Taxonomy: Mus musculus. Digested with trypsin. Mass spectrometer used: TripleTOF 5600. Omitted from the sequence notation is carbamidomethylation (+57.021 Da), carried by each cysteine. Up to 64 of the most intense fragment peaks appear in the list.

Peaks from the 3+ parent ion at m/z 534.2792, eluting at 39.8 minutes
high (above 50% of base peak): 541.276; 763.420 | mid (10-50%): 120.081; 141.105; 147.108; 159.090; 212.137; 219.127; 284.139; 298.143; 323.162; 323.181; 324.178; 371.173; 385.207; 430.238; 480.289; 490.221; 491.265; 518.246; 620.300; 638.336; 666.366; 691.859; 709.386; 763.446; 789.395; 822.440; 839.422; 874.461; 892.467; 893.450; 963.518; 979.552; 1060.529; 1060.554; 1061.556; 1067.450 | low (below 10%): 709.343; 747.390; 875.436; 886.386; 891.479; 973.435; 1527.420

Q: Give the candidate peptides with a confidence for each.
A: FAPPQPAEPWSFVK, confident

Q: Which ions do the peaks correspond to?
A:
* 120.081 = Imm-F
* 159.090 = Imm-W
* 284.139 = PW internal
* 298.143 = PAE internal
* 371.173 = PWS internal
* 480.289 = y4+
* 491.265 = PPQPA internal
* 518.246 = PWSF internal
* 541.276 = b5+
* 638.336 = b6+
* 666.366 = y5+
* 691.859 = y12++
* 709.386 = b7+
* 763.420 = y6+
* 874.461 = y7-H2O+
* 875.436 = y7-NH3+
* 892.467 = y7+
* 963.518 = y8+
* 1060.554 = y9+
* 1061.556 = y9+ isotope

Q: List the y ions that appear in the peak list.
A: y4, y5, y6, y7, y8, y9 and y12.

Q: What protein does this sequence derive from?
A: Carboxylesterase 1C (Ces1c, P23953), residues 65 to 78 (shared; other genes: 1).